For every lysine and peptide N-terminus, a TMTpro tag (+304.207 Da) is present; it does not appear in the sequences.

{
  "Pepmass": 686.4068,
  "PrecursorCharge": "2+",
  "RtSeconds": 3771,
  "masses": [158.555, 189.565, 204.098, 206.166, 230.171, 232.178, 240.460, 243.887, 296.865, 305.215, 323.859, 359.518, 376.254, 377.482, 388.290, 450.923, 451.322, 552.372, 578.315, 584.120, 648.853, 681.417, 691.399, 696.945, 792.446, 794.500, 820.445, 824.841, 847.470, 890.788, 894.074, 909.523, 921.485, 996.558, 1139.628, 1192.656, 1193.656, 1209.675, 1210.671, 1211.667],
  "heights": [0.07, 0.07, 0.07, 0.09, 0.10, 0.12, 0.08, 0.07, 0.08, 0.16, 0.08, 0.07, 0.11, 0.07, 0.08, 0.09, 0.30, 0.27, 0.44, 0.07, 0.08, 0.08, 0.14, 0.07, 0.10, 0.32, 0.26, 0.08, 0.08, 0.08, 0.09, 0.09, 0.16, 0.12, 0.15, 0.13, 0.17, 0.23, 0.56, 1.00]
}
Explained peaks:
305.215,intact tag
376.254,b1
451.322,y1
552.372,y2
578.315,b3
681.417,y3
691.399,b4
792.446,a5
794.500,y4
820.445,b5
909.523,y5
921.485,b6
996.558,y6
Candidate: ASDLETK (0.99)
Mods: only the fixed ones
Molecular formula: C47[13C]14H104N10[15N]4O20
Calculated mass: 1370.7902 Da
Backbone bonds with an ion: 6 of 6
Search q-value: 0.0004
From protein: Coilin (Coil, Q5SU73)
Observed mass: 1370.799 Da
Stretches of unproven order: none

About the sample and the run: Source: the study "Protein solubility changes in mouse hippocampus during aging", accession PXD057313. Organism: Mus musculus. Experimental condition: run type: fraction series; material: hippocampus; fraction: 34. The sample was digested using trypsin. Recorded with HCD fragmentation (instrument: Orbitrap Exploris 480).